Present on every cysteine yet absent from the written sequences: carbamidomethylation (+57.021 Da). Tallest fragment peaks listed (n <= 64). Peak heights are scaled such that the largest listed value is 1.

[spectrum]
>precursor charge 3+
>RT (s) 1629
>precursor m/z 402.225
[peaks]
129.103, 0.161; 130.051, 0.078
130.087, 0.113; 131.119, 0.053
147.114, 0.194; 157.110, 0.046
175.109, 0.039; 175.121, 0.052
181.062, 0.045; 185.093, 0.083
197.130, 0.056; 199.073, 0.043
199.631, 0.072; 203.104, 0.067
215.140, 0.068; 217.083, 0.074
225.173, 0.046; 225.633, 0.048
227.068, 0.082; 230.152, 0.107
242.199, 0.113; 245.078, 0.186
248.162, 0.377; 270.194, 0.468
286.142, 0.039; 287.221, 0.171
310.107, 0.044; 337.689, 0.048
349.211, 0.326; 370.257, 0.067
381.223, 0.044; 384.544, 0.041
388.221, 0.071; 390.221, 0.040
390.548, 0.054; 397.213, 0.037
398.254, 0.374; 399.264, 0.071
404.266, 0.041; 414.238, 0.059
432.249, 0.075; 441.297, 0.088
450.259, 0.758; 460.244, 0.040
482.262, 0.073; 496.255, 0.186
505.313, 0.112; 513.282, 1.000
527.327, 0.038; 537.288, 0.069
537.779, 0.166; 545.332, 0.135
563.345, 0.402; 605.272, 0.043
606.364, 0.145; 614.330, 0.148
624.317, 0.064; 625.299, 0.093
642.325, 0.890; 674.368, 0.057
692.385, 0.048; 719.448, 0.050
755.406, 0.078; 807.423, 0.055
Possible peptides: {"RLQDELTTTK": "99%"}
Modified residues: none
Elemental formula: C50H89N15O19
Monoisotopic mass: 1203.6459 Da
Intensity explained: 79%
Backbone bonds with an ion: 8 of 9
Organism: Homo sapiens
Measured neutral mass: 1203.653 Da
Assignments:
129.103,y1-H2O
130.087,y1-NH3
147.114,y1
175.109,y3²⁺
185.093,int(TT-H2O)
197.130,int(LT-H2O)
199.631,b3²⁺
203.104,int(TT)
215.140,int(LT)
217.083,int(DE-CO)
225.633,y4²⁺
227.068,int(DE-H2O)
230.152,y2-H2O
242.199,a2
245.078,int(DE)
248.162,y2
270.194,b2
337.689,y6-H2O²⁺
349.211,y3
370.257,a3
381.223,b3-NH3
398.254,b3
432.249,y4-H2O
450.259,y4
496.255,b4-NH3
513.282,b4
545.332,y5-H2O
563.345,y5
614.330,a5
624.317,b5-H2O
625.299,b5-NH3
642.325,b5
692.385,y6
755.406,b6
807.423,y7

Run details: The biological source of the sample is Homo sapiens. Fragmentation by HCD.